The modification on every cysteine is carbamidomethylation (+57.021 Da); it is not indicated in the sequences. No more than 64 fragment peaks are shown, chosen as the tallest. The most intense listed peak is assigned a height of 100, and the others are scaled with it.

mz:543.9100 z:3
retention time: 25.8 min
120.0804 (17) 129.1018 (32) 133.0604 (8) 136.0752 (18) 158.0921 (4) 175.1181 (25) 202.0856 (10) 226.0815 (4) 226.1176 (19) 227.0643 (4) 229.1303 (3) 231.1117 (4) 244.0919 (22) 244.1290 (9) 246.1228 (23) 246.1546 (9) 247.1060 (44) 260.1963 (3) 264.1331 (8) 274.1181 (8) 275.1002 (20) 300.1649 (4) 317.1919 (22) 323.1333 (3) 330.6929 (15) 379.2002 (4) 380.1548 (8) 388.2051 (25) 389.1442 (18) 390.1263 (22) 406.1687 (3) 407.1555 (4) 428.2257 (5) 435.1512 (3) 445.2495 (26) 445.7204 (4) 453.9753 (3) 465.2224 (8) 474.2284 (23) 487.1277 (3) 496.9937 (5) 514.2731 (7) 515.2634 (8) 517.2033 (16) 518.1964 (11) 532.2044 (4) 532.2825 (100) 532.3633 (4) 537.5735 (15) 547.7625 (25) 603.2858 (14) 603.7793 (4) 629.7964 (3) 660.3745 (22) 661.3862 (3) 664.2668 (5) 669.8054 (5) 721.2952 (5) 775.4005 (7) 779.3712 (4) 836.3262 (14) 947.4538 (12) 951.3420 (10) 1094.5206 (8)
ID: QYDQFGDDKSQAAR isolated at M+1 (90%)
Modified residues: none
Chemical formula: C68H101N21O26
Calculated monoisotopic mass: 1627.7227 Da
Intensity explained: 73%
From protein: DnaJ homolog subfamily B member 12 (DNAJB12, Q9NXW2)
Species: Homo sapiens
Precursor neutral mass: 1628.708 Da (M+1 peak)
Residues the ladder does not order: Q1-D3
Explained peaks:
120.0804 (17)(Imm-F) 129.1018 (32)(?) 133.0604 (8)(?) 136.0752 (18)(Imm-Y) 158.0921 (4)(y1-17) 175.1181 (25)(y1) 202.0856 (10)(?) 226.0815 (4)(?) 226.1176 (19)(?) 227.0643 (4)(?) 229.1303 (3)(y2-17) 231.1117 (4)(?) 244.0919 (22)(DQ internal) 244.1290 (9)(DK internal) 246.1228 (23)(?) 246.1546 (9)(y2) 247.1060 (44)(?) 260.1963 (3)(?) 264.1331 (8)(a2) 274.1181 (8)(b2-18) 275.1002 (20)(b2-17) 300.1649 (4)(y3-17) 317.1919 (22)(y3) 323.1333 (3)(?) 330.6929 (15)(y6(2+)) 379.2002 (4)(y7-18(2+)) 380.1548 (8)(?) 388.2051 (25)(y7(2+)) 389.1442 (18)(b3-18) 390.1263 (22)(b3-17) 406.1687 (3)(?) 407.1555 (4)(b3) 428.2257 (5)(y4-17) 435.1512 (3)(FGDD internal) 445.2495 (26)(y4) 445.7204 (4)(y8(2+)) 453.9753 (3)(?) 465.2224 (8)(y9-18(2+)) 474.2284 (23)(y9(2+)) 487.1277 (3)(?) 496.9937 (5)(?) 514.2731 (7)(y5-18) 515.2634 (8)(?) 517.2033 (16)(b4-18) 518.1964 (11)(?) 532.2044 (4)(?) 532.2825 (100)(y5) 532.3633 (4)(?) 537.5735 (15)(precursor-18(3+)) 547.7625 (25)(y10(2+)) 603.2858 (14)(y11-17(2+)) 603.7793 (4)(?) 629.7964 (3)(?) 660.3745 (22)(y6) 661.3862 (3)(?) 664.2668 (5)(b5-18) 669.8054 (5)(?) 721.2952 (5)(b6-18) 775.4005 (7)(y7) 779.3712 (4)(?) 836.3262 (14)(b7-18) 947.4538 (12)(y9) 951.3420 (10)(b8-18) 1094.5206 (8)(y10)

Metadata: Source species: Homo sapiens. Digestion: trypsin. Note that fragmentation was by HCD.